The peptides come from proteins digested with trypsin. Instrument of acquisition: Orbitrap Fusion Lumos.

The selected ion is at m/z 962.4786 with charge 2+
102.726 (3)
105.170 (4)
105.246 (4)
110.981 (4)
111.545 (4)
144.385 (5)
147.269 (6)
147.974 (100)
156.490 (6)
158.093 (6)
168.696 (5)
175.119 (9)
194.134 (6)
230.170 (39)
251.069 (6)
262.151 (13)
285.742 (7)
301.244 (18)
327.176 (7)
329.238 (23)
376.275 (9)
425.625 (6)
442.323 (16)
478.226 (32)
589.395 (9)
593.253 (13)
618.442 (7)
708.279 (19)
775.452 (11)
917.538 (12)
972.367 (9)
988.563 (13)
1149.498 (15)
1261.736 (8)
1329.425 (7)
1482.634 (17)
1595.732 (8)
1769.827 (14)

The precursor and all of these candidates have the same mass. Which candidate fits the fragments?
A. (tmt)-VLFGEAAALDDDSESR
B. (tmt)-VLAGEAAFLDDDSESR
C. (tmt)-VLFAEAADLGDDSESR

A fits best. b and y ions matched: 14 for A, 10 for B and 10 for C.

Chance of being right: 99%
Peak identities:
- 230.170: tag ion
- 478.226: y4
- 329.238: b1
- 708.279: y6
- 301.244: a1
- 1482.634: y14
- 442.323: b2
- 1149.498: y11
- 262.151: y2
- 988.563: b8
- 593.253: y5
- 917.538: b7
- 775.452: b5
- 175.119: y1
- 589.395: b3
- 1595.732: y15
- 158.093: y1-NH3